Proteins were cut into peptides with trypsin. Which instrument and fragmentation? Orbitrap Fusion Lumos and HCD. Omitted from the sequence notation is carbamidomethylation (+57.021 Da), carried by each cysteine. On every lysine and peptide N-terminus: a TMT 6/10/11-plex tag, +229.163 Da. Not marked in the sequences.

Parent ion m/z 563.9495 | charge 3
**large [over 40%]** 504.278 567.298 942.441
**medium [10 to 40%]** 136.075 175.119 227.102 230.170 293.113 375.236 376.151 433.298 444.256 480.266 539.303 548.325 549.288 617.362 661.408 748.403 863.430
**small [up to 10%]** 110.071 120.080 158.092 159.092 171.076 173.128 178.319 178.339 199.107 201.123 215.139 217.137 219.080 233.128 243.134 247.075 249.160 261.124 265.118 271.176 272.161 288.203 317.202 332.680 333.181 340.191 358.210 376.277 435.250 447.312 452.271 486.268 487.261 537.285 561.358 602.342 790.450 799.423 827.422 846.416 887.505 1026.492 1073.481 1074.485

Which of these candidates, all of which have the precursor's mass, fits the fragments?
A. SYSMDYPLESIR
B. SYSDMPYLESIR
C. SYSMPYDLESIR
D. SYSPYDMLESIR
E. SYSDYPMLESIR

Select D (SYSPYDMLESIR). b and y ions matched: 9 for A, 9 for B, 9 for C, 14 for D and 11 for E.

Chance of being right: 0.99
What each peak is: b3 (567.298); y4 (504.278); b6 (942.441); y5 (617.362); b3-H2O (549.288); y7 (863.430); y6 (748.403); y3 (375.236); internal PYD (376.151); b2 (480.266); imm(Y) (136.075); y1 (175.119); tag ion (230.170); a3 (539.303); b1 (317.202); y8 (1026.492); internal PY-CO (233.128); b7 13C (1074.485); b7 (1073.481); y4-H2O (486.268); b5 (827.422); internal SI-CO (173.128); internal DM-CO (219.080); y1-NH3 (158.092); y2-NH3 (271.176); y2 (288.203); y3-NH3 (358.210); a2 (452.271); a5 (799.423); internal SI (201.123); internal LE-CO (215.139); internal DM (247.075); internal LE (243.134); internal PY (261.124)